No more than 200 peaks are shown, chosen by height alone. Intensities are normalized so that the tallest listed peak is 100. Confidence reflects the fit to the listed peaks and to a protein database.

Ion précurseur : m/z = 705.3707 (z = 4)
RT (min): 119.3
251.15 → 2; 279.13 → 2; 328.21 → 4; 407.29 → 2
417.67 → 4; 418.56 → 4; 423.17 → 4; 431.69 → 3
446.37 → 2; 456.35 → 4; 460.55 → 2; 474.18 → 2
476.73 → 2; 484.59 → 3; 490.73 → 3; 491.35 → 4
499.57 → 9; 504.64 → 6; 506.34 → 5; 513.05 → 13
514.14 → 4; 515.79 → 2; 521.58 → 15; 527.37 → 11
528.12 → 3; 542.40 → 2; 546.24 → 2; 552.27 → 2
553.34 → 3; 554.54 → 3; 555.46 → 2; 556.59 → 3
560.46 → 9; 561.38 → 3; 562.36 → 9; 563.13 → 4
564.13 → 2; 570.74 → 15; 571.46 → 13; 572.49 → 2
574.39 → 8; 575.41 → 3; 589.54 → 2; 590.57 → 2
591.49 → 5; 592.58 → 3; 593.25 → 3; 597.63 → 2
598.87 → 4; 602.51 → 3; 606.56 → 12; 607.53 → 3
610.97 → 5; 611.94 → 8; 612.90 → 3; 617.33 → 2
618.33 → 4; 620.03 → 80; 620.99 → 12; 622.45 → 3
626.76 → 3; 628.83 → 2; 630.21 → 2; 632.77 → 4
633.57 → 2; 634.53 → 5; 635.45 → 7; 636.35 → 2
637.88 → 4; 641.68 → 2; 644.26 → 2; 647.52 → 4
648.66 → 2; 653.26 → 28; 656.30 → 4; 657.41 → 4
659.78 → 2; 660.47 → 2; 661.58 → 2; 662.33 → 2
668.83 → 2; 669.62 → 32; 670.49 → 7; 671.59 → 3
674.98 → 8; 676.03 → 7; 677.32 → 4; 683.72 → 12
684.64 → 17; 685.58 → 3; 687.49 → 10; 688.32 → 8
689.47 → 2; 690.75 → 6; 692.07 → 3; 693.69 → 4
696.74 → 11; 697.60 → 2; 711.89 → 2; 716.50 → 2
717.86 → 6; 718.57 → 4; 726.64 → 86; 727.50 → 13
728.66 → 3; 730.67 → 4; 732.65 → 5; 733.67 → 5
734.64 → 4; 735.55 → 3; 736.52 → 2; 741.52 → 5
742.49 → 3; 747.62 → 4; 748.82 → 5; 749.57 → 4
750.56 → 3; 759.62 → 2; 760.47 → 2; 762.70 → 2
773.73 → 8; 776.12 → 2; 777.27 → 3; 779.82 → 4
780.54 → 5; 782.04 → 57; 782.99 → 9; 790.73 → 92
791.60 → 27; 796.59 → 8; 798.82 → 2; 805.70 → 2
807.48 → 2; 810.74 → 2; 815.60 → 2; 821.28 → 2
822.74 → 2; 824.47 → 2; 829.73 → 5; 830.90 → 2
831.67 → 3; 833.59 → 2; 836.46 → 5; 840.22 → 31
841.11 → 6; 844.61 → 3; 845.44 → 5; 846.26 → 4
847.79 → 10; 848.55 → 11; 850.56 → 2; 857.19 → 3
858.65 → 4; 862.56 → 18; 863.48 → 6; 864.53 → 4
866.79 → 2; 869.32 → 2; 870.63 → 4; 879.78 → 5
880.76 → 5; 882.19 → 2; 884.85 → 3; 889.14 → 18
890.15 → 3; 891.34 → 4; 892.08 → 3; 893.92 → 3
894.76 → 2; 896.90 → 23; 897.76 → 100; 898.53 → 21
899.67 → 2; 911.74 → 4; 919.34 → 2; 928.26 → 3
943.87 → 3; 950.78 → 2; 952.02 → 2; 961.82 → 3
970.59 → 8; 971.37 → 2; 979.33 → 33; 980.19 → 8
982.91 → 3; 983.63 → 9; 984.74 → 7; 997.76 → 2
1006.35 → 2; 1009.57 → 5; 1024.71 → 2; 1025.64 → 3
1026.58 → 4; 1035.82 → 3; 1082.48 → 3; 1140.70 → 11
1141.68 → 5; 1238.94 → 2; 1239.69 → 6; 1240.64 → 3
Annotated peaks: y16++ = 897.76, y14++ = 790.73, y13++ = 726.64, y11++ = 620.03, y17++ = 979.33, y12++ = 669.62, y15++ = 840.22, y17+++ = 653.26, b7+ = 862.56, b11++ = 684.64, b9++ = 570.74, y9++ or b8++ = 513.05, y14+++ = 527.37, b14++ = 848.55, b9+ = 1140.70, y6+ = 687.49, y22+++ = 847.79, y15+++ = 560.46, y5+ = 574.39, b10+ = 1239.69, b7+ isotope = 863.48, b4+ = 506.34, b9+ isotope = 1141.68, b10+ isotope = 1240.64, y5+ isotope = 575.41, b3+ = 407.29, y7+ = 824.47, b2+ = 279.13
Proposed sequence: MFKVENLYDVQNVDVISHINTALR
Confidence: confident
Modified residues: none
Theoretical neutral mass: 2817.4483 Da
Source protein: Protein translocase subunit SecA 1 (secA1, A6QF62)
Protein positions: 278-301
Protein's organism: Staphylococcus aureus
Neutral mass: 2817.454 Da
Order not fixed by the main ion series: M1-F2, E5-L7, V15-S17, N20-R24

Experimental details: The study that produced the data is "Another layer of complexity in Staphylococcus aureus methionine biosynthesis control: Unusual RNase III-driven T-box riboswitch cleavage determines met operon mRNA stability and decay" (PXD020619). Sample source (organism): Staphylococcus aureus subsp. aureus str. Newman. Experimental condition: strain: Newman; material: cells; medium: chemically defined medium without methionine; treatment: methionine addition after methionine deprivation; dose: 10 mM methionine; time: 240 min after methionine addition; method: Orbitrap Elite, label-free. The sample was digested using trypsin. Spectra were acquired by CID fragmentation. Fragments were measured at unit resolution, so match them within 0.5 m/z.